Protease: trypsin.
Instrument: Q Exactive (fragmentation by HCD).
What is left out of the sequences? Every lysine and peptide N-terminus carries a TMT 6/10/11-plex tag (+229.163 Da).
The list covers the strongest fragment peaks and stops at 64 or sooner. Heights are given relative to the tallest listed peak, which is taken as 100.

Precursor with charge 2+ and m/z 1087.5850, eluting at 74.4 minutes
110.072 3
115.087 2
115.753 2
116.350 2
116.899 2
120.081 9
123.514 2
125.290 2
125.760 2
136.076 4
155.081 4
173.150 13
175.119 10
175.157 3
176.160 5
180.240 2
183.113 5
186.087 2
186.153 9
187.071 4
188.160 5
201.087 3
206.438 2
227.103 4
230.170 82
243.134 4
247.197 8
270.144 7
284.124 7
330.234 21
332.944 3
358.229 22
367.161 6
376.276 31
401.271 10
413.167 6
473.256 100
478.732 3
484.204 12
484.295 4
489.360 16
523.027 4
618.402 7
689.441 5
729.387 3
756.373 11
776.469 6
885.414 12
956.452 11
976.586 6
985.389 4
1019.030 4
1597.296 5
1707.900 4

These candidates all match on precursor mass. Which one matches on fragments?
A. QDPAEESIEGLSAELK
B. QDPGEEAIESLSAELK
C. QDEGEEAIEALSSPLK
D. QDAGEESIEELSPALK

Answer: B

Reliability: high
Peak assignments: {"473.26": "b2", "230.17": "cleaved tag", "376.28": "y1", "358.23": "b1", "330.23": "a1", "489.36": "y2", "484.20": "internal PGEEA", "885.41": "b6", "756.37": "b5", "956.45": "b7", "618.40": "y3", "284.12": "internal PGE", "976.59": "y7", "776.47": "y5", "413.17": "internal PGEE", "689.44": "y4", "187.07": "internal GE", "155.08": "internal PG", "243.13": "internal IE", "201.09": "internal EA"}